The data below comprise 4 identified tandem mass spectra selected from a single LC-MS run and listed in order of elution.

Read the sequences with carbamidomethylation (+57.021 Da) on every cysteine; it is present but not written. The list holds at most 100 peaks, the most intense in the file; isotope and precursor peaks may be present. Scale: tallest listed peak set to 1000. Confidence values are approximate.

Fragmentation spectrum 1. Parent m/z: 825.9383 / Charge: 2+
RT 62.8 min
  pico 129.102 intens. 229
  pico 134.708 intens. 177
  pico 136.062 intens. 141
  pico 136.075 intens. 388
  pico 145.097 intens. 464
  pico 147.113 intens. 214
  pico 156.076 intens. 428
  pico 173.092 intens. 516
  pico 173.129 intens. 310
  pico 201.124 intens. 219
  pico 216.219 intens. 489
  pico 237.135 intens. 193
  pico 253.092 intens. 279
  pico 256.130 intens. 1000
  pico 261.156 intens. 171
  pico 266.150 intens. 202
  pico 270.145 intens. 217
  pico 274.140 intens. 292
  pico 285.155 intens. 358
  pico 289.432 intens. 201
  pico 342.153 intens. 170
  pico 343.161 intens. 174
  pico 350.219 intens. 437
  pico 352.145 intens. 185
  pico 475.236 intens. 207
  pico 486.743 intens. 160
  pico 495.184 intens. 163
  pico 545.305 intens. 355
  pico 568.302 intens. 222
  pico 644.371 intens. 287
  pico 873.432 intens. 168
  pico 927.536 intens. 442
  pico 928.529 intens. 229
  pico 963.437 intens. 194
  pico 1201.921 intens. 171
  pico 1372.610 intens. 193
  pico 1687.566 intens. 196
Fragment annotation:
129.102 y1-H2O
136.075 imm Y
145.097 a2
147.113 y1
173.092 b2
173.129 internal TV-CO
201.124 internal TV
256.130 b3-H2O
261.156 y2
274.140 b3
285.155 internal VNA
545.305 y5
644.371 y6
Suggested sequence: TATVSYTPSVVNAVNK
ID confidence: 90%
Also possible: -

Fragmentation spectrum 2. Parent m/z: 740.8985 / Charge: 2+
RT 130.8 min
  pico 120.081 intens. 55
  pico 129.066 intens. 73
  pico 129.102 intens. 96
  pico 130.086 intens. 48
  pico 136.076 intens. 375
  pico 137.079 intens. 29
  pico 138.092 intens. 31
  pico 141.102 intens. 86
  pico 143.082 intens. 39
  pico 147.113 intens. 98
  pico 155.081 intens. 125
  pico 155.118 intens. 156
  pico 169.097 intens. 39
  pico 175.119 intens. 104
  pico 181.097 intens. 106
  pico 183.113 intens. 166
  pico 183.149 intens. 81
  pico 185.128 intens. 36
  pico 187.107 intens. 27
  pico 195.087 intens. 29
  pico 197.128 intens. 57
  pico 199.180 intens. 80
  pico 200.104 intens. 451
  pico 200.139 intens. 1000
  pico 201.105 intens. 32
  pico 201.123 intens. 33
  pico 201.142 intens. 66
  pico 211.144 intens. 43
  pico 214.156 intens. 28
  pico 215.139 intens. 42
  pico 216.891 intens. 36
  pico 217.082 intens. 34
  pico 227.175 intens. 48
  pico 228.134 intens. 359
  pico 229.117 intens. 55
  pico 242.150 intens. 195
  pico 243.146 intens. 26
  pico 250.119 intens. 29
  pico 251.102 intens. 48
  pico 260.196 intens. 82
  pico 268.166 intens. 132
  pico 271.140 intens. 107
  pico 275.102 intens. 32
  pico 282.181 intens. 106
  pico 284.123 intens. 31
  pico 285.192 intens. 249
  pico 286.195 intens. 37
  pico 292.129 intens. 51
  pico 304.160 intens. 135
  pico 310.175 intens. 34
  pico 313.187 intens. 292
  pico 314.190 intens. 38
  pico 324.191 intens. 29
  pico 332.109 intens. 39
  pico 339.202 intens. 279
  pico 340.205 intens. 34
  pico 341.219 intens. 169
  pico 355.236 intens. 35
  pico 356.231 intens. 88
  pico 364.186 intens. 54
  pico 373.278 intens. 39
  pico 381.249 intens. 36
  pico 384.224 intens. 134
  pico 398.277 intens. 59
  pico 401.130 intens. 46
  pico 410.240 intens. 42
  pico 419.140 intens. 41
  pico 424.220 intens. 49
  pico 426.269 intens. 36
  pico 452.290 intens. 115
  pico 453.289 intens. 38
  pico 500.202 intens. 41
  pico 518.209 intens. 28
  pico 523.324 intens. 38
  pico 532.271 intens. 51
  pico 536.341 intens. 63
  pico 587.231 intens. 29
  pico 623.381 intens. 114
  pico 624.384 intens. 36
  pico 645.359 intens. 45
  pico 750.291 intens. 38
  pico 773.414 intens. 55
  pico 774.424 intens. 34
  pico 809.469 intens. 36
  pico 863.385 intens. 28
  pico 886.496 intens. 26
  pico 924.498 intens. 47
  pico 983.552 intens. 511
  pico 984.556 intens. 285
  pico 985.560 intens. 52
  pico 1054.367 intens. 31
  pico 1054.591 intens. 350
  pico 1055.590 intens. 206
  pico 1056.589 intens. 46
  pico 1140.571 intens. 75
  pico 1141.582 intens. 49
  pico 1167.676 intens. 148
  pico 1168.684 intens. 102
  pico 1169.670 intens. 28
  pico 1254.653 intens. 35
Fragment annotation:
129.102 y1-H2O
130.086 y1-NH3
136.076 imm Y
137.079 imm Y iso1
147.113 y1
200.139 a2
201.142 a2 iso1
228.134 b2
260.196 y2
324.191 b3-NH3
332.109 internal TDD
341.219 b3
364.186 internal SYI
373.278 y3
419.140 internal TDDS
536.341 y4
623.381 y5
624.384 y5 iso1
809.469 y7
924.498 y8
1140.571 y10
1141.582 y10 iso1
Suggested sequence: NLITDDSVSYILK
ID confidence: 99%
Also possible: -
Another precursor seems to contribute: AGALIAPIQIVEER [z=2] - b2 129.066, y1 175.119, b3 200.104, y2 304.160, b4 313.187, b5 426.269, y4 532.271, y6 773.414, y7 886.496, y8 983.552

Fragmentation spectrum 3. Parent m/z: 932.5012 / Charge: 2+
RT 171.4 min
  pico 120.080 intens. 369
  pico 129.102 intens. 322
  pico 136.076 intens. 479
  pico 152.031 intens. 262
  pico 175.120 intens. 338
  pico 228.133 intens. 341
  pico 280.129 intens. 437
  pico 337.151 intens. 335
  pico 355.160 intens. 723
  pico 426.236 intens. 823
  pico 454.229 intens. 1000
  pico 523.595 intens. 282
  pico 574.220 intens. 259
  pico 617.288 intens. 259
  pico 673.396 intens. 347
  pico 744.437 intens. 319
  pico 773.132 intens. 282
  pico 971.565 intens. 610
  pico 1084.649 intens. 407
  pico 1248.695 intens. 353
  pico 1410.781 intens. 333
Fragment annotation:
136.076 imm Y
175.120 y1
228.133 internal IN
280.129 b3-H2O
337.151 b4-H2O
355.160 b4
426.236 a5
454.229 b5
617.288 b6
673.396 y6
744.437 y7
971.565 y9
1084.649 y10
1410.781 y12
Suggested sequence: [Gln->pyro-Glu]-QVSGVYYINLASLNIAR
ID confidence: 99%
Also possible: -

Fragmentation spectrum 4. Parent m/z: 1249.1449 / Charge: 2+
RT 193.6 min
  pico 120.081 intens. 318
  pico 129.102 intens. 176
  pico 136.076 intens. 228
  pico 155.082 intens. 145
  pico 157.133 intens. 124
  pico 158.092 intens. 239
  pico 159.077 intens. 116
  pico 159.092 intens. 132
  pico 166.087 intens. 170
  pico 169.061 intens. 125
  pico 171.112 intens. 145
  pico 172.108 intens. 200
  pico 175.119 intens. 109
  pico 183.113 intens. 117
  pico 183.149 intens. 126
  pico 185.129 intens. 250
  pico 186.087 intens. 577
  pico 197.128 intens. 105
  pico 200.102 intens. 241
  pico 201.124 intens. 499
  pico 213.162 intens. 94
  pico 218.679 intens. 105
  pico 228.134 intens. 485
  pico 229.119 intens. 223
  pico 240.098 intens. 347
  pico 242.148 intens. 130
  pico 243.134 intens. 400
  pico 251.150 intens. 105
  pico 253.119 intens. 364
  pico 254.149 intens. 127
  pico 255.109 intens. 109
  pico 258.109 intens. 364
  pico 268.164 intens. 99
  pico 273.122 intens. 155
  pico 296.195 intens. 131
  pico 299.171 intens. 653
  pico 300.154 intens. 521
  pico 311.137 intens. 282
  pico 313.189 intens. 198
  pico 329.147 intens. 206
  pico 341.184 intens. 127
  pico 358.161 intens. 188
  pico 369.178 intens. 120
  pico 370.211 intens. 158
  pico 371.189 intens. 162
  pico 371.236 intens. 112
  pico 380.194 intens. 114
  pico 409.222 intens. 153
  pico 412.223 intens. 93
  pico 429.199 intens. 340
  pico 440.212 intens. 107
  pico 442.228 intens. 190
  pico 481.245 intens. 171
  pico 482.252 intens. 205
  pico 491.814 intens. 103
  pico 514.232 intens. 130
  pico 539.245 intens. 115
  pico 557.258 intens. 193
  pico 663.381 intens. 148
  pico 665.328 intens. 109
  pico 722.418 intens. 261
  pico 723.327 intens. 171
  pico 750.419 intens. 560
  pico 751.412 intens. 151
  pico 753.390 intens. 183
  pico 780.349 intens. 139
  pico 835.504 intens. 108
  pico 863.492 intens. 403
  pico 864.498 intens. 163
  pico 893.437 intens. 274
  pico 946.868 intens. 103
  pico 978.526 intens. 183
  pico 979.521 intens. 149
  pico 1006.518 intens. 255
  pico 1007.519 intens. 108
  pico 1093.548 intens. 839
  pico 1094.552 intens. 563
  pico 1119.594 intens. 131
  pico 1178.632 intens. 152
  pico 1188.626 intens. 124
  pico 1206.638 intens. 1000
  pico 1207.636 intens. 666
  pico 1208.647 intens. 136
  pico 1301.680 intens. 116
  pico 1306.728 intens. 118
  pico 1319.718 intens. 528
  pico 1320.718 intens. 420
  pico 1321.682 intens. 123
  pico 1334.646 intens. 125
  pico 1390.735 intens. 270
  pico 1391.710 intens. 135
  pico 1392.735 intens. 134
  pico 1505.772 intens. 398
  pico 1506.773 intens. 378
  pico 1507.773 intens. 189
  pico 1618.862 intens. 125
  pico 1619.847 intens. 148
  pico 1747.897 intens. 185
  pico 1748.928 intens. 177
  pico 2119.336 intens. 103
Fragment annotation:
120.081 imm F
166.087 y1
183.113 b2-H2O
201.124 b2
253.119 y2
296.195 b3-H2O
299.171 internal ALN
300.154 internal GIE
311.137 internal EQA-H2O
313.189 internal QAL
329.147 internal EQA
358.161 internal DLE
370.211 internal ALNA
371.189 internal LEQ
371.236 b4
380.194 internal IEH
429.199 internal ADLE
442.228 internal LEQA
722.418 a7
750.419 b7
753.390 b14^2+
835.504 a8
863.492 b8
864.498 b8 iso1
978.526 b9
979.521 b9 iso1
1093.548 b10
1094.552 b10 iso1
1188.626 b11-H2O
1206.638 b11
1207.636 b11 iso1
1208.647 b11 iso2
1319.718 b12
1320.718 b12 iso1
1390.735 b13
1505.772 b14
1506.773 b14 iso1
1507.773 b14 iso2
1618.862 b15
1747.897 b16
Suggested sequence: LSIGIEHIDDIIADLEQALNASF
ID confidence: 99%
Also possible: -

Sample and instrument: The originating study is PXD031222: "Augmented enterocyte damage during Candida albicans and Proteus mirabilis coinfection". The study covers Candida albicans and Proteus mirabilis HI4320. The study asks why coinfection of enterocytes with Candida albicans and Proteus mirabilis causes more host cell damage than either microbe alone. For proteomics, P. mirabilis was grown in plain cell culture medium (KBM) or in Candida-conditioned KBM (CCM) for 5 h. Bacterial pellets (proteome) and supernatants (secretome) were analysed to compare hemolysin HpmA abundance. Sample conditions: strain: HI4320; medium: KBM cell culture medium; treatment: none (unconditioned medium); time: 5 h. Proteins were subjected to digestion with trypsin. Which instrument? Q Exactive HF.